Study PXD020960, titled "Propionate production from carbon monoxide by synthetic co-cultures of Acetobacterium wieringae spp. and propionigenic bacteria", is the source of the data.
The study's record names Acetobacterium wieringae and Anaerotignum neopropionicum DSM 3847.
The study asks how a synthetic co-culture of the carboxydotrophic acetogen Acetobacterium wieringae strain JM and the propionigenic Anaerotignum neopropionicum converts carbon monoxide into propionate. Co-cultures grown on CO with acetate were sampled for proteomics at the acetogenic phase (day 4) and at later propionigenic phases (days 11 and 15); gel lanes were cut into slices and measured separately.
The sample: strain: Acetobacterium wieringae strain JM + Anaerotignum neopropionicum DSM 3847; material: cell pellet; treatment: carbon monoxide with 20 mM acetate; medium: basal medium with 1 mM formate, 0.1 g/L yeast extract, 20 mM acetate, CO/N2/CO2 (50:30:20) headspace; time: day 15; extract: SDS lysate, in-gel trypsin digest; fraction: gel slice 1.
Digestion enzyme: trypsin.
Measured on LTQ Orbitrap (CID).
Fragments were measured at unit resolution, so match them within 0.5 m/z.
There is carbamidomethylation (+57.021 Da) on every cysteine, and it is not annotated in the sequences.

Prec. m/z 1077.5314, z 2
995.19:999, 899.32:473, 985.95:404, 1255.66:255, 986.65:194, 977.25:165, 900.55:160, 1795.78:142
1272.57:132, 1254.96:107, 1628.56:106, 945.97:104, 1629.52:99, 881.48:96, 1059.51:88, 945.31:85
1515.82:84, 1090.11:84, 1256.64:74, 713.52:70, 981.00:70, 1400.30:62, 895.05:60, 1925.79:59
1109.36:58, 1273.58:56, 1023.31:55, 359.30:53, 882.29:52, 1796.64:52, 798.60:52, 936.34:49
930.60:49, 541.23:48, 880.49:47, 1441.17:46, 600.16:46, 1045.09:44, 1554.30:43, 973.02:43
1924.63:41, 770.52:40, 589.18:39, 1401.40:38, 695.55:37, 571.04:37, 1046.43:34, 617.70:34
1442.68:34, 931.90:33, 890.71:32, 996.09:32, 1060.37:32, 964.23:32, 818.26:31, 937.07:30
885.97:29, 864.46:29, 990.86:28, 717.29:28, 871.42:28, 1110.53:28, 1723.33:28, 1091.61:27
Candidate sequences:
  TKEPGSLGEPLYQDICTVF (almost certain)
PTMs: only the fixed ones | Mass error: +6.1 ppm | Bonds covered: 12 of 18 | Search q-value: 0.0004 | From protein: Pyruvate:ferredoxin oxidoreductase (nifJ, A0A1F2PLS7) | Residues: 330-348
Fragment ions:
y10 1255.66
y16 1795.78
y17 +E 1924.63
b3 +TKE 359.30
b6 +PGS 600.16
b7 +L 713.52
b8 +G 770.52
b9 +E 899.32
b11 +PL 1109.36
b12 +Y 1272.57
b14 +QD 1515.82
b15 +I 1628.56
b17(2+) +CT 945.31
b18(2+) +V 995.19
y7-H2O 864.46
b9-H2O 881.48
b11-H2O 1091.61
b18-H2O(2+) 985.95
a9 871.42
b11 iso1 1110.53
y10 iso1 1256.64
b12 iso1 1273.58
b15 iso1 1629.52
y16 iso1 1796.64
y17 iso1 1925.79